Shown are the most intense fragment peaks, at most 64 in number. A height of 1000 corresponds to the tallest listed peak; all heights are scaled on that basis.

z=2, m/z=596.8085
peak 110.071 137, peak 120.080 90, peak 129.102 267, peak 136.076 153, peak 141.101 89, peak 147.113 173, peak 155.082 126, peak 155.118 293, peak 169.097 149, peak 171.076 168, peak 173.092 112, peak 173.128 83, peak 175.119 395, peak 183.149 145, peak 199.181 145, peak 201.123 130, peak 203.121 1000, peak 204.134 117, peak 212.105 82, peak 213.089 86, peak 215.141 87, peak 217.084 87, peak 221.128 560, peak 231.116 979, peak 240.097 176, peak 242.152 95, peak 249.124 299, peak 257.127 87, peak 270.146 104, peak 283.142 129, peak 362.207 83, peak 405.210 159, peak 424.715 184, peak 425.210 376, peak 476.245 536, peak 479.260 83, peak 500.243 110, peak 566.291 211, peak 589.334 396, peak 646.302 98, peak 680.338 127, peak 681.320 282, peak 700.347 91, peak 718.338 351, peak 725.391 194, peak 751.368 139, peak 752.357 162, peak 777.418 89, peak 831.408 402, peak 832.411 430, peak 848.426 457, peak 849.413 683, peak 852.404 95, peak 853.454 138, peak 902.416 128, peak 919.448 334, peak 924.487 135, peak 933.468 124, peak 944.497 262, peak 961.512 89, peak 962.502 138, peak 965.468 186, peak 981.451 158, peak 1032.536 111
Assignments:
147.113: y1 +K
204.134: y2 +G
479.260: y4 +FQ
566.291: y5 +S
681.320: y6 +N[Deamidated]
752.357: y7 +A
849.413: y8 +P
425.210: y8(2+)
962.502: y9 +L
231.116: b2 +VM
129.102: y1-18
831.408: y8-18
203.121: a2
120.080: imm. F
832.411: y8-18 isotope
Best hit: VMLPAN[Deamidated]SFQGK
Match probability: 65%
Could also be: VMLPANSFQGK as its M+1 isotope - 35%
Protein: 2,4-dienoyl-CoA reductase [(3E)-enoyl-CoA-producing], mitochondrial (DECR1, A0A3Q1LNW7) | Species: Bos taurus | Precursor neutral mass: 1191.602 Da

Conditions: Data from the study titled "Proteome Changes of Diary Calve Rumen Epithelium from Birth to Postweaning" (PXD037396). The sample analysed here came from Bos taurus. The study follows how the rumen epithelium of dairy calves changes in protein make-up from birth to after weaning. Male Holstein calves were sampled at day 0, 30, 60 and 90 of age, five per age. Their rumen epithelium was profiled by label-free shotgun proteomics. Digestion protease: trypsin. Run on Q Exactive HF, fragmented with HCD.